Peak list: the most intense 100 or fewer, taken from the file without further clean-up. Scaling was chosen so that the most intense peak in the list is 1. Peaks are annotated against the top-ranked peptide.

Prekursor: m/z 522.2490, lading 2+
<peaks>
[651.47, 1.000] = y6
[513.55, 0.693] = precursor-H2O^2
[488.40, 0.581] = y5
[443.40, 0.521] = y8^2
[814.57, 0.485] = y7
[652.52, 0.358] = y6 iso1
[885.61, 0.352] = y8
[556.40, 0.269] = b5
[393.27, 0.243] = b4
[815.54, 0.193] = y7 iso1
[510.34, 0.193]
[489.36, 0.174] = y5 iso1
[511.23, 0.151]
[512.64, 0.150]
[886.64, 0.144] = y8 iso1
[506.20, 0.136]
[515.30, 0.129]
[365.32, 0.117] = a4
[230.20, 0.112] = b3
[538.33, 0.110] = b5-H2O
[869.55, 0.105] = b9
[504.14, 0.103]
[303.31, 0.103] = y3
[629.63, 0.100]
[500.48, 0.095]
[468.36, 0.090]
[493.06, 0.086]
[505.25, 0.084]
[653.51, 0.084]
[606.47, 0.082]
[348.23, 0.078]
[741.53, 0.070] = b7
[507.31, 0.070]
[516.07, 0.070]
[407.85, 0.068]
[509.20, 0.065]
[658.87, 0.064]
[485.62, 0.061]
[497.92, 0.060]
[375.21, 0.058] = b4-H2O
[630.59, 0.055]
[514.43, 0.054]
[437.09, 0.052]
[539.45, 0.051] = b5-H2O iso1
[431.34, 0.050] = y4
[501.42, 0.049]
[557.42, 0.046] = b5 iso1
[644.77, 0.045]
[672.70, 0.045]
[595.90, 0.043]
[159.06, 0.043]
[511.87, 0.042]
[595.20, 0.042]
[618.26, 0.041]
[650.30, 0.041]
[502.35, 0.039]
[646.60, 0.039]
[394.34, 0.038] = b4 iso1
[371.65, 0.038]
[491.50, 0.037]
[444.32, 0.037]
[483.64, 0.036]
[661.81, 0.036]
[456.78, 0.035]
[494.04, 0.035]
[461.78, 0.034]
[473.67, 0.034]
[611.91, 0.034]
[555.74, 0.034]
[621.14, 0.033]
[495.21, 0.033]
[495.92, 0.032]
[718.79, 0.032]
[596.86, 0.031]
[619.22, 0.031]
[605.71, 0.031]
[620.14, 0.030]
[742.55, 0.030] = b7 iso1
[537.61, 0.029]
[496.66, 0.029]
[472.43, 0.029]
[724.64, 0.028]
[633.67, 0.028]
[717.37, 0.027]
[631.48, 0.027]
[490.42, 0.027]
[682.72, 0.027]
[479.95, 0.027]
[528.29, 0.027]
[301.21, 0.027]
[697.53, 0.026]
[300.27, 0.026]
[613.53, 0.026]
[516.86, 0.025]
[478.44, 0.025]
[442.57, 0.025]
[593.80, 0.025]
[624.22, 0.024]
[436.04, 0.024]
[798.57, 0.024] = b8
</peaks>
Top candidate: SAAYYGQGAR [0.99]
Modified residues: none | Molecular formula: C45H66N14O15 | Monoisotopic mass: 1042.4832 Da | Matched intensity: 61% | Bond coverage: 8 of 9 | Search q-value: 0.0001 | Protein: Fructose-bisphosphate aldolase (SELMODRAFT_227983, D8RHD1) | Protein positions: 164-173 | Taxon: Selaginella moellendorffii | Observed mass: 1042.483 Da

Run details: Taxon: Selaginella moellendorffii. Sample conditions: run type: fraction series; material: green tissue; extract: native protein extract, size exclusion chromatography; fraction: SEC fraction 26. The proteins had been digested by trypsin. Instrument | Orbitrap Fusion Lumos. The fragment scans are low resolution (about ±0.5 m/z).